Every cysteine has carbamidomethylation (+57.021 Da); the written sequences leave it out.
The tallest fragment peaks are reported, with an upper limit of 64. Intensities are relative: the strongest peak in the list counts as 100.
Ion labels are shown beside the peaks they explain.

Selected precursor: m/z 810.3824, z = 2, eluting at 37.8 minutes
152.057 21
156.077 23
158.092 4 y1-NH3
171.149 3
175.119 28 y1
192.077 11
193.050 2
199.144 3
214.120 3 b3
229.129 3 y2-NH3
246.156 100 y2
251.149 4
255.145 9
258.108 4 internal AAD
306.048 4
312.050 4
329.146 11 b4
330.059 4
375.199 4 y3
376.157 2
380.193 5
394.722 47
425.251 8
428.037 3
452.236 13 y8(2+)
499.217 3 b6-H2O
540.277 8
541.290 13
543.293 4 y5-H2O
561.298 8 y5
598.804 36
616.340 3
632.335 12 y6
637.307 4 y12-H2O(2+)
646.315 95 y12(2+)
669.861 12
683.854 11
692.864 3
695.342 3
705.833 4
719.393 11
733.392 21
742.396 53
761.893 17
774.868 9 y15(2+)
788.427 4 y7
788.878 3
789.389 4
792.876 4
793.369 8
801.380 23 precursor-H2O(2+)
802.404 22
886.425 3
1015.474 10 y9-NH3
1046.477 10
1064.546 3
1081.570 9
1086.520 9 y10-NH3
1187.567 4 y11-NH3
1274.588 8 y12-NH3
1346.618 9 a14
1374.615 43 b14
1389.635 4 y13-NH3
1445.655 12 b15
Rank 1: AAADSTAEDRASVEAR
Confidence in the match: firm
Elemental formula: C63H106N22O28; Monoisotopic mass: 1618.7547 Da; Backbone bonds with an ion: 10 of 15; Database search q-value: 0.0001; Protein match: OmpA domain protein (SPO3171, Q5LNN2); Precursor neutral mass: 1618.750 Da; Order not shown by the fragments: S5-E8, S12-V13

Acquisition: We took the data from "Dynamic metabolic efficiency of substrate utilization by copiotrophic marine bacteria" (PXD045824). Species listed for the study: Alteromonas macleodii and Ruegeria pomeroyi DSS-3. Experimental condition: strain: DSS-3; material: cells; medium: glucose + acetate. Cleaved with trypsin. For these measurements the instrument was Orbitrap Fusion.